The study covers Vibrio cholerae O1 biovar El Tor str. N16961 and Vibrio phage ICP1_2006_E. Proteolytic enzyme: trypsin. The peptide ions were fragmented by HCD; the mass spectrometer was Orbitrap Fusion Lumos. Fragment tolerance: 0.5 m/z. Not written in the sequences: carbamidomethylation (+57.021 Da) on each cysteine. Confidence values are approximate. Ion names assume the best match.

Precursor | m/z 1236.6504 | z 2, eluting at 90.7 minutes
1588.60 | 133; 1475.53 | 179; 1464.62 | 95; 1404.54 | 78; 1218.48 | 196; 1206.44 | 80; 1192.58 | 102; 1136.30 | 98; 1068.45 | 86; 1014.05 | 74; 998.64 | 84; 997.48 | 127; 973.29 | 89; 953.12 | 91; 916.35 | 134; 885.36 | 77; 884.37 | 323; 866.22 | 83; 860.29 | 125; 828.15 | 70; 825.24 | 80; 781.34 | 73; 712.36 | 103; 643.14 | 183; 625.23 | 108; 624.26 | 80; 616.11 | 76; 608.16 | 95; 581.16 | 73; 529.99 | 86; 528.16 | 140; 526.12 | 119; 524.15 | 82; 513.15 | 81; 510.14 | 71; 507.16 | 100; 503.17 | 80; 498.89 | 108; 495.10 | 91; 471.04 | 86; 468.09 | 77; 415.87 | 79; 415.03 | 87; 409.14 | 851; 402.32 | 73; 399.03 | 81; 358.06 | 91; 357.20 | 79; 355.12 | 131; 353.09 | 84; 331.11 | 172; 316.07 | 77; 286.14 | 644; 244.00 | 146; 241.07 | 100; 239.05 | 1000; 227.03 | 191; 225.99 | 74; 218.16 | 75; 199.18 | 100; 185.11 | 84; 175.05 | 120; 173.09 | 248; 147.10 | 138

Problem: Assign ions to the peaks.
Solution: 147.10: y1 +K; 218.16: y2 +A; 331.11: y3 +L; 402.32: y4 +A; 503.17: y5 +T; 616.11: y6 +I; 916.35: y9 +GNE; 581.16: y11^2+ +ED; 1404.54: y13 +ED; 1475.53: y14 +A; 1588.60: y15 +L; 173.09: b2 +TA; 286.14: b3 +L; 399.03: b4 +L; 528.16: b5 +E; 643.14: b6 +D; 884.37: b8 +KI; 997.48: b9 +L; 1068.45: b10 +A; 510.14: b5-H2O; 625.23: b6-H2O; 866.22: b8-H2O; 885.36: b8 isotope; 998.64: b9 isotope

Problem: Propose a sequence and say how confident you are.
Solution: TALLEDKILAEDEDGNEITALAK 99%

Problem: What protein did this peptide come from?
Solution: Putative major head protein (ORF122, F1D1E5, Vibrio phage), residues 135 to 157.

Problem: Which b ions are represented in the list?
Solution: b2, b3, b4, b5, b6, b8, b9 and b10.

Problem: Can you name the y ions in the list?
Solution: y1, y2, y3, y4, y5, y6, y9, y11, y13, y14 and y15.

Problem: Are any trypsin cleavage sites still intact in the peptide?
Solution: Number missed: 1, directly after K7.